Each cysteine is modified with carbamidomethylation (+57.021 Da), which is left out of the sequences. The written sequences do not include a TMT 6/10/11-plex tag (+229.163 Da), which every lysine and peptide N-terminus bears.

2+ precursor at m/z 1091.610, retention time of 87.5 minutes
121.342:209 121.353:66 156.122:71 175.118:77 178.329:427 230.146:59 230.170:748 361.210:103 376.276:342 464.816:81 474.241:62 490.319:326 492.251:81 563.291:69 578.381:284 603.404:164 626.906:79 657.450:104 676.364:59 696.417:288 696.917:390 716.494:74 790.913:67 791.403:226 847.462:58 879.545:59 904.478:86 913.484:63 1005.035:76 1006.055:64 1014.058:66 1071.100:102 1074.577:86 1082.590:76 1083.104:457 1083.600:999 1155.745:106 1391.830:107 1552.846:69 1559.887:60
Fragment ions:
376.276 y1 +K
490.319 y2 +N
603.404 y3 +L
716.494 y4 +L
879.545 y5 +Y
1391.830 y9
696.417 y9^2+
361.210 b1 +M
492.251 b2 +M
563.291 b3 +A
676.364 b4 +L
791.403 b5 +D
474.241 b2-H2O
1082.590 prec-H2O^2+
1083.104 prec-NH3^2+
230.170 whole tag
696.917 y9^2+ isotope
1083.600 prec-NH3^2+ isotope
Proposed sequence: MMALDREVQYLLNK
Certainty: 99%
Modified residues: only the fixed ones
Formula: C91[13C]8H166N22[15N]2O26S2
Matched intensity: 66%
Backbone bonds with an ion: 10 of 13
Protein: Hypoxia up-regulated protein 1 (HYOU1, Q9Y4L1)
Taxon: Homo sapiens
Neutral mass: 2181.205 Da
Stretches of unproven order: R6-Q9

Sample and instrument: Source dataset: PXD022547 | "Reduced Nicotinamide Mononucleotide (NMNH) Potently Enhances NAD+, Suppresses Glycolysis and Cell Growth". This one is from Homo sapiens. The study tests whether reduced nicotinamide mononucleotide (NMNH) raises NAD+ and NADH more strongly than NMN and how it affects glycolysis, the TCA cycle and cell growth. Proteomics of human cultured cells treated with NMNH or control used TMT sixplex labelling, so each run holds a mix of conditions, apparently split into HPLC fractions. Sample conditions: material: cultured cells. Digestion enzyme: trypsin. Tandem mass spectra were obtained on Orbitrap Fusion Lumos by means of HCD fragmentation.